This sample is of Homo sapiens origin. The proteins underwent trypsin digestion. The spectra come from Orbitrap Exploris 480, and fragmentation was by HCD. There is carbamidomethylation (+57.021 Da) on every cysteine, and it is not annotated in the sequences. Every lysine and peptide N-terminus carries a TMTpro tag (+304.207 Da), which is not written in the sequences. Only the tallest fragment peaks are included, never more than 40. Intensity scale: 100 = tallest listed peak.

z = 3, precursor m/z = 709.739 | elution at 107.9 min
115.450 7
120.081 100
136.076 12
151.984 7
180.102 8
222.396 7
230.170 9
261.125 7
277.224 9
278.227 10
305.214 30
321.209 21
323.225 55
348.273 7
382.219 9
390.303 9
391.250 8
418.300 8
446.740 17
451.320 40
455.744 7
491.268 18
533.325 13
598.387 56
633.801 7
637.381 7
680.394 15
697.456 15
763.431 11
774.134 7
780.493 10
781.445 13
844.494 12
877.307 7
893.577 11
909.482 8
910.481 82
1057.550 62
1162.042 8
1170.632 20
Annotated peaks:
120.081 → Imm-F
261.125 → int LM(+15.99)
305.214 → tag ion
390.303 → a1
418.300 → b1
451.320 → y1
533.325 → b2
598.387 → y2
680.394 → b3
697.456 → y3
763.431 → b4-H2O
780.493 → y4-CH4SO
781.445 → b4
844.494 → y4
893.577 → y5-CH4SO
910.481 → b5
1057.550 → b6
1170.632 → b7
Likeliest peptide: IDFTEFLLM(+15.99)VFK
Assignment confidence: 99%
Mods: oxidation on M9
Monoisotopic mass: 2126.1983 Da
Explained intensity: 67%
Bond coverage: 11 of 11